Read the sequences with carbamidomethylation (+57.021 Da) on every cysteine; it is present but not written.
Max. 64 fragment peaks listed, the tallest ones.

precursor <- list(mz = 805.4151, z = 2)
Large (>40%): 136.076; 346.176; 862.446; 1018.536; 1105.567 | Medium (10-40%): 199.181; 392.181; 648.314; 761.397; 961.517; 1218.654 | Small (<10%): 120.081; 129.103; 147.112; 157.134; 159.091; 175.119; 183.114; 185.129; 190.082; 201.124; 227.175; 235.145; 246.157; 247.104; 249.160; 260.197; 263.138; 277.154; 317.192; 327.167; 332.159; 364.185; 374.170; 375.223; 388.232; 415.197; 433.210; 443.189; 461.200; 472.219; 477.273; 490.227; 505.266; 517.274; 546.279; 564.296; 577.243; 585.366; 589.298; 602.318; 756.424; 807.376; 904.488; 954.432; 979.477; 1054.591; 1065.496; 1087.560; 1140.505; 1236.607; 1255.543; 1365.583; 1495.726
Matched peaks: 136.076 Imm-Y; 175.119 y1; 201.124 a2; 246.157 y2; 249.160 int(YL-CO); 277.154 int(YL); 317.192 y3; 364.185 a3; 374.170 b3-H2O; 388.232 y4; 392.181 b3; 477.273 a4; 505.266 b4; 517.274 y5; 648.314 y6; 761.397 y7; 862.446 y8; 961.517 y9; 1018.536 y10; 1087.560 y11-H2O; 1105.567 y11; 1218.654 y12
Leading candidate: (fo)-LSYLSGVTIMEAAAR
Match confidence: 20%
Alternative assignments: LS(fo)YLSGVTIMEAAAR (confidence 5%)
Localization is not certain.
Observed mass: 1608.816 Da

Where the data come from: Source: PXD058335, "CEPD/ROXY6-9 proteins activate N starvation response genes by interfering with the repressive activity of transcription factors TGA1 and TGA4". Sampled organism(s): Arabidopsis thaliana. Conditions of this sample: strain: Col-0; material: root; treatment: biotin 150 µM, 1 h; extract: streptavidin pull-down of biotinylated proteins. Protease used: trypsin. Instrument of acquisition: Q Exactive HF. Fragments with a clear isotope pattern were recalculated as singly charged ions.